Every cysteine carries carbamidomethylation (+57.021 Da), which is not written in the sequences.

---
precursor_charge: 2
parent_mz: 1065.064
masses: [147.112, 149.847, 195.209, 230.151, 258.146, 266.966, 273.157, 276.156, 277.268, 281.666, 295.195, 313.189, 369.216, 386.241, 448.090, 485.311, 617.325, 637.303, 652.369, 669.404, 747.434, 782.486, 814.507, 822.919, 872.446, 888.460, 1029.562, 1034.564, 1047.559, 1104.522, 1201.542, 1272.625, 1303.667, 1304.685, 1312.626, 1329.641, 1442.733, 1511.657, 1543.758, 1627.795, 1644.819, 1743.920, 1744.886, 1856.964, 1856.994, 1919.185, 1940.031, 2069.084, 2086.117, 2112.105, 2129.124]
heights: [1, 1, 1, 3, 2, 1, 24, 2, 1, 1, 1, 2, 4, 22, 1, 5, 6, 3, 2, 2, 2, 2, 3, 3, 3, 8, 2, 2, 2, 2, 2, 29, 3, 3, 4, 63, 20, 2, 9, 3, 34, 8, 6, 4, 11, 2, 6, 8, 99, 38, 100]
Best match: TK(+43.01)IVTTLGPATDRDNNLEK, moderate, 80% / (+43.01)-TKIVTTLGPATDRDNNLEK, very low, 5%
Neutral mass: 2128.113 Da
What each peak is (top candidate): y1 = 147.112, y2-H2O = 258.146, b2 = 273.157, y2 = 276.156, b3-NH3 = 369.216, b3 = 386.241, b4 = 485.311, y5 = 617.325, b6-H2O = 669.404, b7-H2O = 782.486, y15++ = 822.919, y16++ = 872.446, y7 = 888.460, y9 = 1104.522, y11 = 1272.625, y12-NH3 = 1312.626, y12 = 1329.641, y13 = 1442.733, y14 = 1543.758, y15-NH3 = 1627.795, y15 = 1644.819, y16 = 1743.920, y17 = 1856.964, parent = 2129.124

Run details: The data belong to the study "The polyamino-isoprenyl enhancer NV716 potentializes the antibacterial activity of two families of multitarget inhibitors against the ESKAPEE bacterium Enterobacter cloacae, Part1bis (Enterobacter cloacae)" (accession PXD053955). This one is from Enterobacter cloacae. Recorded for this sample: strain: ATCC 23355; material: cell lysate; extract: streptavidin enrichment of click-labelled proteins. The digestion used trypsin. Acquired on Q Exactive Plus. The software merged each recognised isotope cluster into one peak at charge 1.